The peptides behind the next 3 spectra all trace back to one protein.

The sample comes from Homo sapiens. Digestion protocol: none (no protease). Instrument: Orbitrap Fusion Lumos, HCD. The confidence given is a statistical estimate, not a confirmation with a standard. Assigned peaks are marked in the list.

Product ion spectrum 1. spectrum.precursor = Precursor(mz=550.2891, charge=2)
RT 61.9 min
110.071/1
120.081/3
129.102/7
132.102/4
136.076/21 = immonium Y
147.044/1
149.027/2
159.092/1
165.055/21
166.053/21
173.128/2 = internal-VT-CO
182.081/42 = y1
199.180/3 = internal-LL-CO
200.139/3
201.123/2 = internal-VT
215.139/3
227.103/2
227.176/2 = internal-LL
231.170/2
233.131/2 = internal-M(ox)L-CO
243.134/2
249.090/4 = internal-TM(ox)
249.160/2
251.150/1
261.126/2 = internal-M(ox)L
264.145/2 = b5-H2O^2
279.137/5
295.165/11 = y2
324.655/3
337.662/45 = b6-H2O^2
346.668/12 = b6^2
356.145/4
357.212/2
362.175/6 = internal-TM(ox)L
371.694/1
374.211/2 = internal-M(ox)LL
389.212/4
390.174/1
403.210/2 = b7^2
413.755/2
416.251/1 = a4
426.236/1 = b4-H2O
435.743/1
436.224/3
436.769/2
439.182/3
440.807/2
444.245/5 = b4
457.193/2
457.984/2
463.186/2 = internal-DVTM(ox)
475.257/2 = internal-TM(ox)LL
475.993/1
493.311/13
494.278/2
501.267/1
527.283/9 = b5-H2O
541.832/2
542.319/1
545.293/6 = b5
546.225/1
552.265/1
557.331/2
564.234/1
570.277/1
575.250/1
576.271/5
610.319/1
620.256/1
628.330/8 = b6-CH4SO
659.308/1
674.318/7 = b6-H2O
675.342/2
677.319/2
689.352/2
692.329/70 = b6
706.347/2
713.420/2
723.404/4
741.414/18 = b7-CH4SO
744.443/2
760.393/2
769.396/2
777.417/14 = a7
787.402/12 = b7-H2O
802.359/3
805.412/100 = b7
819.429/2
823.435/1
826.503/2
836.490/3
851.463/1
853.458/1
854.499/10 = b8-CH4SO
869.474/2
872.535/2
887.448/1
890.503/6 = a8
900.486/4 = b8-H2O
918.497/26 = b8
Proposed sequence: KTDVTM(ox)LLY, 99%

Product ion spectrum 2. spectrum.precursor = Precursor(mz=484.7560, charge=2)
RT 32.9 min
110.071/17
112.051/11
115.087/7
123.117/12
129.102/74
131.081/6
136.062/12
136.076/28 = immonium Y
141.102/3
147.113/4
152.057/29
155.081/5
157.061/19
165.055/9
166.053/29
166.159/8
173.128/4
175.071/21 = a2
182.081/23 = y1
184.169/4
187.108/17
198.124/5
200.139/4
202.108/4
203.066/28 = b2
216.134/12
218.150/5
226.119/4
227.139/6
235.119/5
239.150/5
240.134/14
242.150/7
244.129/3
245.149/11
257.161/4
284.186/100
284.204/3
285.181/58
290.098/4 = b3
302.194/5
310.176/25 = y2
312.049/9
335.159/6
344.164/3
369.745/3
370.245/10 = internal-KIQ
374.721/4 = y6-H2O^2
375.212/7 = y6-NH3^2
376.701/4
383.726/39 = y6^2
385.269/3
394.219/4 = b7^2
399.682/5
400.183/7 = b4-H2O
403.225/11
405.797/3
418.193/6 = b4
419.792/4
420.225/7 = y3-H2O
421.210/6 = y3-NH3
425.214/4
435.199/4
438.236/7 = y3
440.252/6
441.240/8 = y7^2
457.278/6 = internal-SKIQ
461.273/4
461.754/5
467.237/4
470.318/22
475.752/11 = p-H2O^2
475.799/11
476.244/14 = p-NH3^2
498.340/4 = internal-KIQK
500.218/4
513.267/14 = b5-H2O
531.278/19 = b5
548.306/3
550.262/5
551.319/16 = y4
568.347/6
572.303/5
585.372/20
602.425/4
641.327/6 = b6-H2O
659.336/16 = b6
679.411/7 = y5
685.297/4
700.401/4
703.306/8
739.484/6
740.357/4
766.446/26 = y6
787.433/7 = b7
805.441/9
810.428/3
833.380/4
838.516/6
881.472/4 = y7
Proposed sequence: SDSKIQKY, 99%

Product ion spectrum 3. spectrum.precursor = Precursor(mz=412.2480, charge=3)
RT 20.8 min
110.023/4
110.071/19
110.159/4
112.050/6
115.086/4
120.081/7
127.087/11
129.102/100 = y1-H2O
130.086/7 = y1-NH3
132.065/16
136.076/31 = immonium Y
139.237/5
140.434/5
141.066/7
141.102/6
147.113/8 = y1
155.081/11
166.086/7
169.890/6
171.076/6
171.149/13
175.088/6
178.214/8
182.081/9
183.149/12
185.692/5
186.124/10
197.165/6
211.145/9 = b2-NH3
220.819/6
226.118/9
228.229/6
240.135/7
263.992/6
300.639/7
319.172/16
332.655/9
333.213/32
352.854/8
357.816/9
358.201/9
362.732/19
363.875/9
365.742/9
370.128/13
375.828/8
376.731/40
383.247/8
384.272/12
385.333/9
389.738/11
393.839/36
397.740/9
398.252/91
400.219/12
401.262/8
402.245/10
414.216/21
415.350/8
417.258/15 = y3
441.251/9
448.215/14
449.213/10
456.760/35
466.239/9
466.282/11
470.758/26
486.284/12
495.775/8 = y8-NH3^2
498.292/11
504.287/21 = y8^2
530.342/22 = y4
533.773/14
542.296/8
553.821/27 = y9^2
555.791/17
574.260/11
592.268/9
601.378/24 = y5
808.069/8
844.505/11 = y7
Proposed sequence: KVYDKAINRK, 99%

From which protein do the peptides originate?
Nipped-B-like protein (NIPBL, Q6KC79).